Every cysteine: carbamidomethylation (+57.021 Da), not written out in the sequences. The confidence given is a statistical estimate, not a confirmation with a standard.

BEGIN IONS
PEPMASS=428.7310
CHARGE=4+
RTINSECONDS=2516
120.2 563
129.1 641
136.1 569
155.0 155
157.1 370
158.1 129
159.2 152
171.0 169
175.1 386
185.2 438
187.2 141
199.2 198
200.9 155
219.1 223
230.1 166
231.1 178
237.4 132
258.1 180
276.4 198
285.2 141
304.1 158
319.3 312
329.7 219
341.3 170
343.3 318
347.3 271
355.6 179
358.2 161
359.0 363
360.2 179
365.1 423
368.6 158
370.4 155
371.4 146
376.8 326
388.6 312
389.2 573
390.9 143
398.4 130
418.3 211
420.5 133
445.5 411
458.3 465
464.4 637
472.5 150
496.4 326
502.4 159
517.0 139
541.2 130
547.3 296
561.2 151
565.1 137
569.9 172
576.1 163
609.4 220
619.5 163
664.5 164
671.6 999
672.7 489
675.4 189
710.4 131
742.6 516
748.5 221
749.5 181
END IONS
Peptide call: FKAEAYILTKEEGGR (prob. 99%)
Modifications: none; Molecular formula: C77H122N20O24; Precursor mass error: +0.5 ppm; Matched intensity: 28%; Cleavages seen: 7 of 14; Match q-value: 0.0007; Measured neutral mass: 1710.895 Da; Order not shown by the fragments: F1-A3, E4-Y6, K10-E11, E12-G14
Peaks accounted for: 120.2: imm F, 136.1: imm Y, 157.1: y1-H2O, 175.1: y1, 258.1: b2-H2O, 319.3: a3, 347.3: b3, 388.6: y7^2+, 418.3: y4, 445.5: y8^2+, 458.3: b4-H2O, 547.3: y5 or b5, 675.4: y6, 710.4: b6

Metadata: Taxon: Methylorubrum extorquens PA1. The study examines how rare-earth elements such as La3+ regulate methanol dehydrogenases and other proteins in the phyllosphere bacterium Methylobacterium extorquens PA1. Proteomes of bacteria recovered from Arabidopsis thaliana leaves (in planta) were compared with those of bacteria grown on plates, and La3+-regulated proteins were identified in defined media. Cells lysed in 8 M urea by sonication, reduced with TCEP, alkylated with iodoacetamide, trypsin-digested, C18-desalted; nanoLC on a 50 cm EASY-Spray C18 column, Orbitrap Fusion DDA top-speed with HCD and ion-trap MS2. Sample details: strain: PA1; material: bacterial cells. The proteins had been digested by trypsin. The fragmentation method was HCD, and the measurements were made on Orbitrap Fusion. Fragments were measured at unit resolution, so match them within 0.5 m/z.